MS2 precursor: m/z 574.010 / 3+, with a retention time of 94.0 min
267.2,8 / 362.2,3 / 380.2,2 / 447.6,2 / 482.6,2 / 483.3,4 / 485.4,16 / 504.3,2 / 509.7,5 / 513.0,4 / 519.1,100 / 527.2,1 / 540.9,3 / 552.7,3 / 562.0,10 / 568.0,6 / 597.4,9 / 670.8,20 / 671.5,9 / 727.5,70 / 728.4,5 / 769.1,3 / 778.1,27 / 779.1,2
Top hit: (tmtpro)-K(tmtpro)VEDLFLTF [near certain, 99%]
Matched intensity: 48%
Bond coverage: 5 of 8
Neutral mass: 1719.008 Da
Annotated peaks: b7++ 727.5; b8++ 778.1; b6++ 670.8; b5++ 597.4; y2 267.2; parent-H2O+++ 568.0; b8-H2O++ 769.1; y3-H2O 362.2; b4++ 540.9; y3 380.2; y4 527.2

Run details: In terms of species, the sample is from Homo sapiens. Digestion protease: trypsin. Instrument: Orbitrap Eclipse (fragmentation by CID). Fragment masses are of low resolution, good to about 0.5 m/z.